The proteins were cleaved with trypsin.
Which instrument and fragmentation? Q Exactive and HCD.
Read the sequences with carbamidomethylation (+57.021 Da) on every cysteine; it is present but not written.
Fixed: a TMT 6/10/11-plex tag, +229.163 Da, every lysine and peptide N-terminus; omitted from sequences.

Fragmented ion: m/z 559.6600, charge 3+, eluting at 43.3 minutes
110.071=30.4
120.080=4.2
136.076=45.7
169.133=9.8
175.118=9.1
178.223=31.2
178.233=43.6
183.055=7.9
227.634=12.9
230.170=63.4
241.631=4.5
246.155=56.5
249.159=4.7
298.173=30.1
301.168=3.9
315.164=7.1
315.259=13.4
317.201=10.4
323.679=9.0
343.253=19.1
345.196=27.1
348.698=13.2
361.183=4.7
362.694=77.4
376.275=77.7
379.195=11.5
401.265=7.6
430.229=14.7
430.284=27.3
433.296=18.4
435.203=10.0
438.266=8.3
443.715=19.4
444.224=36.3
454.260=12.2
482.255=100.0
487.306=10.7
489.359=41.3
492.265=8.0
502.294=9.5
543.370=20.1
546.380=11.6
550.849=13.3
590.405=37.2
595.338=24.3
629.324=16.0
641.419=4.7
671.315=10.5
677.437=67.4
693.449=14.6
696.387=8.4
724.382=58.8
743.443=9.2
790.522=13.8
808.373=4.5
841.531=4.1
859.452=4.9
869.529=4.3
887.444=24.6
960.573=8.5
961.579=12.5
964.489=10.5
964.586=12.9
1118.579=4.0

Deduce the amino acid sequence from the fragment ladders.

Precursor m/z 559.6600 at 3+ works out to 1675.958 Da neutral mass.

y ions in order from the C-terminus, measured from water plus a proton (19.018):
y1 376.275: +357.257 = K(+229.16)
y2 489.359: +113.084 = L/I
y3 590.405: +101.046 = T
y4 677.437: +87.032 = S
y5 790.522: +113.085 = L/I
From the end of the y ladder to the whole peptide (MH+): 886.44 = a gap of unknown composition

b series from the N-terminal end, starting value H+ (1.007):
b1 345.196: +344.189 = a gap consistent with D, after taking off the terminal +229.16
b2 482.255: +137.059 = H
b3 595.338: +113.083 = L/I
b4 724.382: +129.044 = E
b5 887.444: +163.062 = Y

So far the sequence reads <344.189>HLEYLSTLK, with masses in place of the unread parts. I and L are not distinguished.

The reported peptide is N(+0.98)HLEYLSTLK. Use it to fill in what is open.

344.189 Da is (+229.16)-N(+0.98), whose residues add up to 344.190.
Calculated mass 1675.955 Da; observed 1675.958 Da.

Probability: 0.99
Peak assignments:
b_2 482.255
y_1 376.275
b_4++ 362.694
y_4 677.437
cleaved tag 230.170
b_4 724.382
Y immonium 136.076
y_2 489.359
y_3 590.405
b_5++ 444.224
H immonium 110.071
b_3++ 298.173
b_1 345.196
b_5 887.444
b_3 595.338
y_5 790.522
a_2 454.260
a_1 317.201
a_4 696.387
a_5 859.452
b_2++ 241.631